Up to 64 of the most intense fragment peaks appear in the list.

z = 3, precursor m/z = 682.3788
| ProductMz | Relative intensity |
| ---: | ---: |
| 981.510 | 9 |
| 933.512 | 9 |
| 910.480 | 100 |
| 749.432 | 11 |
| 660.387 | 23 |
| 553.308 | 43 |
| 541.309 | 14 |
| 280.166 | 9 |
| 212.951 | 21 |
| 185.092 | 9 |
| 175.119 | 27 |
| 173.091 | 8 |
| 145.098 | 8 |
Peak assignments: y1 = 175.119, y5 = 541.309, y9 = 910.480, y10 = 981.510, b5 = 553.308, b7 = 749.432, b9-H2O = 933.512, TA-CO internal = 145.098, TA internal = 173.091
Peptide candidates:
1) RPDALPVTTLAPGTNPTAPR (90%)
Modified residues: none; Formula: C89H149N27O28; Error: +3.9 ppm; Residues whose order the peaks leave open: R1-L5, P6-V7, T8-L10, P12-N15, P16-P19

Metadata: Organism: Microbacterium sp. LEw-1055. Proteins separated by SDS-PAGE, bands sliced and digested with trypsin; peptides analysed by nanoLC-MS/MS on a Q Exactive HF with a 180-min gradient. Conditions of this sample: strain: Viu22. For digestion, trypsin was used. Acquired on Q Exactive HF.